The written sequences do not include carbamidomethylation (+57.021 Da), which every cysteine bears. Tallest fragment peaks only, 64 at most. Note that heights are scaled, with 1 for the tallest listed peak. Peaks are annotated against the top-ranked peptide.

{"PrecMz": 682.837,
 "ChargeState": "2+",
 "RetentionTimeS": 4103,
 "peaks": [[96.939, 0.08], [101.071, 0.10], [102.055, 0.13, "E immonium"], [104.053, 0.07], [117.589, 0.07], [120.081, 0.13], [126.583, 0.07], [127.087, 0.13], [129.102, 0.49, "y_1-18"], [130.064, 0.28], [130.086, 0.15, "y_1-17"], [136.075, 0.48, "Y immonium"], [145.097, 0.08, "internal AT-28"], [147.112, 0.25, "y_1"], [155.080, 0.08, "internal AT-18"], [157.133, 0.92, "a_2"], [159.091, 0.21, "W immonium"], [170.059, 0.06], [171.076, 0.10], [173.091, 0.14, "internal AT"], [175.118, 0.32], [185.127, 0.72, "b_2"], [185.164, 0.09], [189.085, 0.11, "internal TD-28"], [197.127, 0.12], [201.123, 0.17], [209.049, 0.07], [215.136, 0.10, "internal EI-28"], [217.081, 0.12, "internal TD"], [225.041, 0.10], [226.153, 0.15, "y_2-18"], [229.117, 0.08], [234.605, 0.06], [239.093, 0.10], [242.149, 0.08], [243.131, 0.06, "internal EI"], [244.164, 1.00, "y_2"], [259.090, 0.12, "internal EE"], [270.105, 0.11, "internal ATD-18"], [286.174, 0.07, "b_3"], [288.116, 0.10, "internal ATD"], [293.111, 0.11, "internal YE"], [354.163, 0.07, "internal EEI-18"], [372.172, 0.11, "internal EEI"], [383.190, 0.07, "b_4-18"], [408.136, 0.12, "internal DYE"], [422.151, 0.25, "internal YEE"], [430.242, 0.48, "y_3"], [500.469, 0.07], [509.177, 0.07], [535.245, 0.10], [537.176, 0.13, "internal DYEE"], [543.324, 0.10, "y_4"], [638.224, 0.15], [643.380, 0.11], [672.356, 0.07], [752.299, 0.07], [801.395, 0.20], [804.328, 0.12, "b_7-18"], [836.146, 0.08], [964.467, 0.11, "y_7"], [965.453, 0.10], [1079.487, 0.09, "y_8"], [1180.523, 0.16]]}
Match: IATDYEEIWPK (99%)
Mods: none | Molecular formula: C64H93N13O20 | Theoretical neutral mass: 1363.6660 Da | Intensity explained: 68% | Bond coverage: 7 of 10 | Organism: Nitrospira moscoviensis | Measured neutral mass: 1363.659 Da | Residues the ladder does not order: I1-A2, Y5-E7

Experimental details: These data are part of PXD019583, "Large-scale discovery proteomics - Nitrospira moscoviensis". This sample is of Nitrospira moscoviensis origin. Sample conditions: run type: fraction series; strain: M-1; genome: NZ_CP011801.1; material: cells; medium: NOB mineral salts medium with nitrite; setting: membrane bioreactor, steady state; extract: soluble protein fraction, high pH reversed-phase fractionated; fraction: high pH fraction 4. The protease used was trypsin. Note that the instrument was Q Exactive.